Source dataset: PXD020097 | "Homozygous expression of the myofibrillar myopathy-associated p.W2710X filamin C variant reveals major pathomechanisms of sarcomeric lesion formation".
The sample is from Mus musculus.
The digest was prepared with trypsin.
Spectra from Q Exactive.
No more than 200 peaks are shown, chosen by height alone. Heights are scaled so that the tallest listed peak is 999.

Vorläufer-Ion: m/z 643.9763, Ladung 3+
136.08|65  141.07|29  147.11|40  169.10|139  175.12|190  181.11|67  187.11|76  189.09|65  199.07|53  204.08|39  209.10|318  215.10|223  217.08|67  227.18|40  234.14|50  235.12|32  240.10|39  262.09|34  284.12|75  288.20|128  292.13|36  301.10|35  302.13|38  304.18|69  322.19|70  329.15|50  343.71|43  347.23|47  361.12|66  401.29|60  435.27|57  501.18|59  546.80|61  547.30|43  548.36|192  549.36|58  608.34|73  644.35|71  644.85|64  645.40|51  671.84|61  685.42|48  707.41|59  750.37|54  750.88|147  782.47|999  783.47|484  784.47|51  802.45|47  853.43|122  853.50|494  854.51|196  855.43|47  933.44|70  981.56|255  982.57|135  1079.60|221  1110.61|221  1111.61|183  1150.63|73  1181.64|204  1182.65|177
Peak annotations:
175.12 y1+
288.20 y2+
401.29 y3+
548.36 y4+
685.42 y5+
782.47 y6+
853.50 y7+
981.56 y8+
1110.61 y9+
1181.64 y10+
750.37 y13++
215.10 b2+
302.13 b3+
546.80 y9-H2O++
284.12 b3-H2O+
187.11 a2+
169.10 internal AP
189.09 internal SE-CO
199.07 internal SE-H2O
217.08 internal SE
227.18 internal LL
235.12 internal PH
262.09 internal TC(cam)
329.15 internal AEQ
361.12 internal C(cam)AE
547.30 y9-H2O++ 13C
549.36 y4+ 13C
783.47 y6+ 13C
784.47 y6+ 13C2
854.51 y7+ 13C
982.57 y8+ 13C
1111.61 y9+ 13C
1182.65 y10+ 13C
ID: VDSEGTC(cam)AEQAPHFLLR
Confidence: 99%
Molecular formula: C82H128N24O28S
Calculated monoisotopic mass: 1928.9051 Da
Explained intensity: 71%
Bonds covered: 13 of 16
From protein: Obscurin (Obscn, A2AAJ9)
Species: Mus musculus
Order not shown by the fragments: V1-D2, G5-C7